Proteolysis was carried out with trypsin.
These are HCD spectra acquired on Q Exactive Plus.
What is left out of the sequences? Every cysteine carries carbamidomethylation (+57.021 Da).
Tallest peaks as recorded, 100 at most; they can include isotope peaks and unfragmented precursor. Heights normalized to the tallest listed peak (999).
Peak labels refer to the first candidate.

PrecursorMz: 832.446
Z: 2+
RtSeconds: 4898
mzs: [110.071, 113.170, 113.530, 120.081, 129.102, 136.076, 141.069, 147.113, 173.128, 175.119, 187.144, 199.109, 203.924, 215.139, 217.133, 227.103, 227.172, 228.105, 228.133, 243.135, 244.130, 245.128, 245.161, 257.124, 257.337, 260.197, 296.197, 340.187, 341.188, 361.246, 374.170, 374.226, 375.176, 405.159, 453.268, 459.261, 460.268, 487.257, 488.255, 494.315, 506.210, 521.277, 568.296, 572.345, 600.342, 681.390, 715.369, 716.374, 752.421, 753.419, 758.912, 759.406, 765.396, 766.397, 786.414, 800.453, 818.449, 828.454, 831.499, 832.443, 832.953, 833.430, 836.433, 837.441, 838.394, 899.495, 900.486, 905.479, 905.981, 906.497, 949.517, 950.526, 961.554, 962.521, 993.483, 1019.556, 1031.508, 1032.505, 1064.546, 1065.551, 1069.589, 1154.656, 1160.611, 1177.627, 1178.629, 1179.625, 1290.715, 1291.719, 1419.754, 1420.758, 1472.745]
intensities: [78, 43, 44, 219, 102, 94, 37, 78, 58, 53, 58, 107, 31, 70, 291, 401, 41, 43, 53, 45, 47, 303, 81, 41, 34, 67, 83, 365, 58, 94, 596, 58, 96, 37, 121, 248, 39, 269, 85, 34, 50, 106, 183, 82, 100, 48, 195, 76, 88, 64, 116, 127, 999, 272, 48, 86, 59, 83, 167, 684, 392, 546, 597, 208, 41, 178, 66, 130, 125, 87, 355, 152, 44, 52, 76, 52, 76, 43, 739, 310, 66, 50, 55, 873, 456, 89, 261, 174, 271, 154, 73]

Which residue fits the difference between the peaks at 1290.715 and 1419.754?
The gap is 129.039, which matches glutamate (E), residue mass 129.043.

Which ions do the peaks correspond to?
765.40 y6 | 1177.63 y10 | 1064.55 y9 | 832.44 p++ | 836.43 y7 | 374.17 b3 | 1178.63 y10 M+1 | 227.10 PE internal | 340.19 PEI internal | 949.52 y8 | 1065.55 y9 M+1 | 245.13 b2 | 217.13 a2 | 766.40 y6 M+1 | 1419.75 y12 | 487.26 b4 | 1290.72 y11 | 459.26 a4 | 120.08 immonium F | 837.44 y7 M+1 | 715.37 b6 | 568.30 PEILD internal | 899.50 b8 | 1291.72 y11 M+1 | 1420.76 y12 M+1 | 950.53 y8 M+1 | 453.27 PEIL internal | 758.91 y13++ | 199.11 PE-CO internal | 521.28 y4 | 129.10 y1-H2O | 600.34 b5 | 375.18 b3 M+1 | 361.25 y3 | 1179.63 y10 M+2 | 800.45 a7 | 828.45 b7 | 572.35 a5 | 147.11 y1 | 716.37 b6 M+1 | 215.14 TL internal | 260.20 y2 | 341.19 PEI internal M+1 | 187.14 TL-CO internal | 1160.61 y10-NH3 | 506.21 PFCT internal | 243.14 EI internal | 228.11 PE internal M+1 | 460.27 a4 M+1 | 405.16 PFC internal

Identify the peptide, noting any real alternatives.
FPEILDLAPFCTLK - 0.99